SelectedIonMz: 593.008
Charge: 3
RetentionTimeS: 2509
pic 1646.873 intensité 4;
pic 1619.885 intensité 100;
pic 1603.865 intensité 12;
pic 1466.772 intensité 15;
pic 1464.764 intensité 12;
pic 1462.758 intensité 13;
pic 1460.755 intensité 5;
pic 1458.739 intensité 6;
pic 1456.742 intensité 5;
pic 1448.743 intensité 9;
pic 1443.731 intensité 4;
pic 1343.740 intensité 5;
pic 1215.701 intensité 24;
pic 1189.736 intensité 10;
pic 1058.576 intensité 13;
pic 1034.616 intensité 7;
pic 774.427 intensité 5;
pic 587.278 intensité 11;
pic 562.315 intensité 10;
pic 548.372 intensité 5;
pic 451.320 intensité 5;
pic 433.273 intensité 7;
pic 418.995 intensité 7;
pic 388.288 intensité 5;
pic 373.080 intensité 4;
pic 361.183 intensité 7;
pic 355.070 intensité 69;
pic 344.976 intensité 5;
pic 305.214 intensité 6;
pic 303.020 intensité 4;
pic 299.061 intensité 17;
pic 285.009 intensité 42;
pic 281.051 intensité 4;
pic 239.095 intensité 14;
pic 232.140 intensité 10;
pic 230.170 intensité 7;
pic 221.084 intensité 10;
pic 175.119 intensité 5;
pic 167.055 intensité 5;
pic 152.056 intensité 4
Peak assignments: y8 (1215.701), y5 (587.278), b2 (562.315), y2 (232.140), b1 (433.273), y3 (361.183), tag ion (305.214), y1 (175.119)
Top hit: (tmtpro)-QEPVK(tmtpro)PEEGR
How sure: 90%
Elemental formula: C65[13C]14H131N17[15N]4O24 | Calculated monoisotopic mass: 1776.0027 Da | Bonds covered: 6 of 9 | Measured neutral mass: 1776.002 Da | Stretches of unproven order: P3-K5, P6-E7

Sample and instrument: Organism(s): Mus musculus. Recorded for this sample: material: chondrocytes; extract: phosphopeptide enriched (Fe-NTA); fraction: 08. Proteins were cut into peptides with trypsin. MS instrument: Orbitrap Fusion Lumos.